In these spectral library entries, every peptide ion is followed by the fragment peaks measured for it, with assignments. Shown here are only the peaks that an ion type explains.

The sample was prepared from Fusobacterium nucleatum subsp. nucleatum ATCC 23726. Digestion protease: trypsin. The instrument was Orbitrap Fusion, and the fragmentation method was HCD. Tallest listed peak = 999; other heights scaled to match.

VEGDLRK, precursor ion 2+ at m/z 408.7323
mz=102.055, y=200, ann=imm. E
mz=129.102, y=448, ann=y1-18
mz=130.086, y=102, ann=y1-17
mz=147.113, y=110, ann=y1
mz=201.123, y=597, ann=a2
mz=229.119, y=168, ann=b2
mz=286.140, y=34, ann=b3
mz=286.187, y=88, ann=y2-17
mz=294.677, y=49, ann=y5^2
mz=303.214, y=58, ann=y2
mz=350.194, y=127, ann=y6-18^2
mz=398.290, y=35, ann=y3-18
mz=399.272, y=93, ann=y3-17
mz=416.299, y=999, ann=y3
mz=442.243, y=50, ann=int GDLR
mz=531.325, y=42, ann=y4
mz=588.347, y=365, ann=y5
mz=699.381, y=69, ann=y6-18
mz=717.390, y=431, ann=y6
Match probability: 0.99

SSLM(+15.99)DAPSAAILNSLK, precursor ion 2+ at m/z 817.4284
mz=147.113, y=751, ann=y1
mz=260.197, y=180, ann=y2
mz=270.145, y=349, ann=b3-18
mz=288.156, y=163, ann=b3
mz=461.273, y=208, ann=y4
mz=557.260, y=133, ann=b6-64
mz=574.357, y=333, ann=y5
mz=758.476, y=146, ann=y7
mz=1013.600, y=999, ann=y10
mz=1084.640, y=141, ann=y11
mz=1199.657, y=210, ann=y12
Match probability: 0.99

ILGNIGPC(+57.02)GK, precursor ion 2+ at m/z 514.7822
mz=129.102, y=454, ann=y1-18
mz=130.086, y=128, ann=y1-17
mz=147.113, y=197, ann=y1
mz=187.108, y=95, ann=y2-17
mz=199.181, y=999, ann=a2
mz=204.135, y=195, ann=y2
mz=227.176, y=393, ann=b2
mz=285.156, y=160, ann=int LGN
mz=315.113, y=153, ann=int GPC(+57.02)
mz=364.166, y=112, ann=y3
mz=461.219, y=542, ann=y4
mz=518.240, y=829, ann=y5
mz=631.324, y=224, ann=y6
mz=745.367, y=72, ann=y7
mz=785.365, y=88, ann=y8-17
mz=802.389, y=505, ann=y8
mz=915.472, y=144, ann=y9
Match probability: 0.99

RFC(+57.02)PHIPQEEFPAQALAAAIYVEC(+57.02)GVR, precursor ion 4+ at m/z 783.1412
mz=157.134, y=105, ann=int AL-28
mz=175.119, y=146, ann=y1
mz=185.128, y=133, ann=int AL
mz=226.119, y=82, ann=int PQ
mz=229.118, y=73, ann=int VE
mz=297.156, y=429, ann=int PAQ
mz=331.209, y=75, ann=y3
mz=349.664, y=77, ann=b5^2
mz=368.193, y=98, ann=int PAQA
mz=484.204, y=79, ann=int PQEE
mz=491.241, y=211, ann=y4
mz=579.944, y=106, ann=b14^3
mz=603.624, y=264, ann=b15^3
mz=620.284, y=232, ann=y5
mz=631.273, y=132, ann=int PQEEF
mz=647.805, y=367, ann=b10^2
mz=698.321, y=112, ann=b5
mz=719.352, y=418, ann=y6
mz=721.340, y=999, ann=b11^2
mz=769.866, y=82, ann=b12^2
mz=805.384, y=346, ann=b13^2
mz=811.405, y=793, ann=b6
mz=869.414, y=321, ann=b14^2
mz=882.416, y=888, ann=y7
mz=904.932, y=490, ann=b15^2
mz=961.477, y=71, ann=b16^2
mz=961.977, y=95, ann=b16^2 iso1
mz=995.500, y=452, ann=y8
mz=1066.536, y=343, ann=y9
mz=1137.574, y=280, ann=y10
mz=1208.611, y=235, ann=y11
mz=1441.671, y=117, ann=b11
Match probability: 0.99

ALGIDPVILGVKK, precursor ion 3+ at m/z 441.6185
mz=129.102, y=740, ann=y1-18
mz=130.087, y=170, ann=y1-17
mz=147.113, y=289, ann=y1
mz=157.134, y=999, ann=a2
mz=185.129, y=233, ann=b2
mz=242.151, y=77, ann=b3
mz=257.198, y=66, ann=y2-18
mz=270.182, y=50, ann=int LGV
mz=275.208, y=275, ann=y2
mz=284.198, y=226, ann=int LGI
mz=286.141, y=129, ann=int GID
mz=310.213, y=247, ann=int PVI
mz=312.156, y=233, ann=int DPV
mz=374.277, y=57, ann=y3
mz=383.267, y=105, ann=int VILG
mz=399.225, y=101, ann=int LGID
mz=423.298, y=49, ann=int PVIL
mz=425.241, y=78, ann=int IDPV
mz=427.298, y=186, ann=y8^2
mz=431.299, y=353, ann=y4
mz=470.263, y=42, ann=b5
mz=480.319, y=132, ann=int PVILG
mz=544.383, y=381, ann=y5
mz=579.389, y=64, ann=int PVILGV
mz=657.468, y=477, ann=y6
mz=756.536, y=161, ann=y7
mz=853.589, y=366, ann=y8
mz=968.616, y=148, ann=y9
Match probability: 0.99